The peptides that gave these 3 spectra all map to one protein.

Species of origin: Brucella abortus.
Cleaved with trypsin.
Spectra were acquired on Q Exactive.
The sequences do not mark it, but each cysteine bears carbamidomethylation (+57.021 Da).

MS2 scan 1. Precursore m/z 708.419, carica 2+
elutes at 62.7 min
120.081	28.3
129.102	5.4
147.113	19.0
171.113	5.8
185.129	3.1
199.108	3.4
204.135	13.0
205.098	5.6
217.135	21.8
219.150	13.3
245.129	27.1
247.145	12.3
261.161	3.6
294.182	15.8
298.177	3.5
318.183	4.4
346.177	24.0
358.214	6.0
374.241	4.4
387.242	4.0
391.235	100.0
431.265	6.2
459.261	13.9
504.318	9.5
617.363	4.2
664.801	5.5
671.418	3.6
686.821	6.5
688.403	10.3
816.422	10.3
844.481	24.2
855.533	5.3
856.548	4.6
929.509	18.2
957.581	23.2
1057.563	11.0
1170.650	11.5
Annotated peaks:
  147.113 y1 +K
  204.135 y2 +G
  374.241 y4 +AV
  617.363 y7 +GSV
  688.403 y8 +A
  957.581 y11 +IGV
  199.108 b2 +TP
  346.177 b3 +F
  459.261 b4 +I
  129.102 y1-H2O
  171.113 a2
  318.183 a3
  431.265 a4
  358.214 int PFI
  120.081 immonium F
Matches:
1. TPFIIGVAGSVAVGK, 0.99
Apparently also in the isolation window: FVLQLEAQLAER, 2+, precursor 708.90. Ions: b2 247.145, y7 816.422, b8 929.509, y9 1057.563, y10 1170.650

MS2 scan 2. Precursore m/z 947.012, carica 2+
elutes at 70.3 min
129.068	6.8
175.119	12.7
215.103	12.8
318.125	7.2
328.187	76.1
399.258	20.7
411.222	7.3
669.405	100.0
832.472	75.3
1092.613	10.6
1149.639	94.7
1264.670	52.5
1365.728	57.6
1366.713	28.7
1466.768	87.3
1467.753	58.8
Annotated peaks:
  175.119 y1 +R
  669.405 y6
  832.472 y7 +Y
  1092.613 y9 +FL
  1149.639 y10 +G
  1264.670 y11 +D
  1365.728 y12 +T
  1466.768 y13 +T
  215.103 b2 +VD
  328.187 b3 +L
Matches:
1. VDLVTTDGFLYPNAVLR, 0.99

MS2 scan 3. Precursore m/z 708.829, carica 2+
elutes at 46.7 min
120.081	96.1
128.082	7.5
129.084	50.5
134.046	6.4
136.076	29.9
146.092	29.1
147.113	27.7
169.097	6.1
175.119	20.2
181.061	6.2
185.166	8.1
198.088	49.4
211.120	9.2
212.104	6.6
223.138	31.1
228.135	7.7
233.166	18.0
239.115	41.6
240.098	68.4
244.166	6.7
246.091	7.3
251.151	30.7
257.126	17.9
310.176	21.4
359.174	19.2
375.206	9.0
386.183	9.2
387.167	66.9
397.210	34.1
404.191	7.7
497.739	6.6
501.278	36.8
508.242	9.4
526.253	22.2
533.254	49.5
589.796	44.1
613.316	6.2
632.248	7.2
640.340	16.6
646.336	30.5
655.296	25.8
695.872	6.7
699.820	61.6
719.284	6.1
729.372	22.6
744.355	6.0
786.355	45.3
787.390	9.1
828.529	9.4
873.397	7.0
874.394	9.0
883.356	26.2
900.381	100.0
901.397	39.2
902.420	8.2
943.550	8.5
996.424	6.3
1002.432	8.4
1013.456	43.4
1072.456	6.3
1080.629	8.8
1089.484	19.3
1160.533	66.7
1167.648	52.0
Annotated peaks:
  147.113 y1 +K
  310.176 y2 +Y
  397.210 y3 +S
  526.253 y4 +E
  655.296 y5 +E
  900.381 y7 +NM
  1013.456 y8 +L
  1160.533 y9 +F
  257.126 b2 +QQ
  404.191 b3 +F
  508.242 y4-H2O
  883.356 y7-NH3
  239.115 b2-H2O
  240.098 b2-NH3
  386.183 b3-H2O
  387.167 b3-NH3
  613.316 b5-H2O
  744.355 b6-H2O
  873.397 b7-H2O
  1002.432 b8-H2O
  699.820 precursor-H2O²⁺
  228.135 int LN
  246.091 int NM
  359.174 int LNM
  375.206 int FLN
  120.081 immonium F
  136.076 immonium Y
Matches:
1. QQFLNMEESYK, 0.99

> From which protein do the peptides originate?
Pantothenate kinase (coaA, Q57AH1).

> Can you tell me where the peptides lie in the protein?
QQFLNMEESYK (81-91), TPFIIGVAGSVAVGK (92-106), VDLVTTDGFLYPNAVLR (126-142).

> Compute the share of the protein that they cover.
43/322 residues (13%).